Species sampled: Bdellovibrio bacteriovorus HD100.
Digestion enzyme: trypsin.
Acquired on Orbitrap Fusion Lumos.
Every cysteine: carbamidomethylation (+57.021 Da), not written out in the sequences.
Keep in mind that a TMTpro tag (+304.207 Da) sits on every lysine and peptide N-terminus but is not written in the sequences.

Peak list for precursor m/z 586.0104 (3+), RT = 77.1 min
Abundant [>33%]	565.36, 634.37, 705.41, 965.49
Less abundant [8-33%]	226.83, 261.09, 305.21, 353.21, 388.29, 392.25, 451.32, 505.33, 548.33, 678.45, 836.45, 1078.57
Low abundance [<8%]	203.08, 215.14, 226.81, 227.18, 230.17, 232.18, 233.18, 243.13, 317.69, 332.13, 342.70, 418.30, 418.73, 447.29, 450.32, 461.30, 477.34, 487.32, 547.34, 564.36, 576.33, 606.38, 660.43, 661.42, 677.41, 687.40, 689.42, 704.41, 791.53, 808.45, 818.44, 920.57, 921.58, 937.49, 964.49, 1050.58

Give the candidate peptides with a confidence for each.
SIEAMELINK
Posterior probability: 99%

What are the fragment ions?
451.32 [y1], 565.36 [y2], 678.45 [y3], 791.53 [y4], 920.57 [y5], 392.25 [b1], 505.33 [b2], 634.37 [b3], 705.41 [b4], 836.45 [b5], 965.49 [b6], 1078.57 [b7], 548.33 [y2-17], 660.43 [y3-18], 661.42 [y3-17], 487.32 [b2-18], 687.40 [b4-18], 818.44 [b5-18], 477.34 [a2], 606.38 [a3], 677.41 [a4], 808.45 [a5], 937.49 [a6], 1050.58 [a7], 203.08 [internal-AM], 215.14 [internal-IE-28], 227.18 [internal-LI], 243.13 [internal-IE], 261.09 [internal-ME], 332.13 [internal-EAM], 305.21 [whole tag]

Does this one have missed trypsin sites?
No missed sites.

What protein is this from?
Methyl-accepting chemotaxis protein (mcpA, Q6MJE7), residues 546 to 555.